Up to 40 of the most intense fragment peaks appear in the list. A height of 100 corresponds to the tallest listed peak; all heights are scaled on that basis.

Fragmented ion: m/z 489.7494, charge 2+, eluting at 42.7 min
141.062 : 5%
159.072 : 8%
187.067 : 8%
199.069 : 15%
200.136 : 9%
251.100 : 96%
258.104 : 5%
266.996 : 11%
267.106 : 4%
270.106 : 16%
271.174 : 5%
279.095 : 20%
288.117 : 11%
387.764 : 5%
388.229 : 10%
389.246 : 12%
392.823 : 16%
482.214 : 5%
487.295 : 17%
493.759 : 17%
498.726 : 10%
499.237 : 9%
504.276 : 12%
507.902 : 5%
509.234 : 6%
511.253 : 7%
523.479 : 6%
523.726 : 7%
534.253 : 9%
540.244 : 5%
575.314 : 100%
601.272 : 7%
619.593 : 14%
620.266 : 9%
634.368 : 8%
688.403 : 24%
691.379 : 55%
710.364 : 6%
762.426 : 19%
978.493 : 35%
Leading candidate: DTAGFVVNR
Chance of being right: 90%
Modified residues: none; Precursor mass error: -9.0 ppm; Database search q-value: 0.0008; From protein: 3-hydroxyacyl-CoA dehydrogenase (CPM_0172, A0A1N5SFC5); Position in protein: 185-193; Organism: Cuniculiplasma divulgatum; Observed mass: 977.484 Da; Stretches of unproven order: D1-T2, V7-R9
Peak labels: 199.069 -> b2-H2O; 270.106 -> b3-H2O; 288.117 -> b3; 388.229 -> y3; 487.295 -> y4; 634.368 -> y5; 691.379 -> y6; 762.426 -> y7; 978.493 -> p

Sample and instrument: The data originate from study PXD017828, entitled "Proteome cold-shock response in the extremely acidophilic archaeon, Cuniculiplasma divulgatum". Organism of origin: Cuniculiplasma divulgatum. Conditions of this sample: strain: S5 (JCM 30642T); material: cells; medium: modified DSMZ medium 88. Enzyme used for proteolysis: trypsin.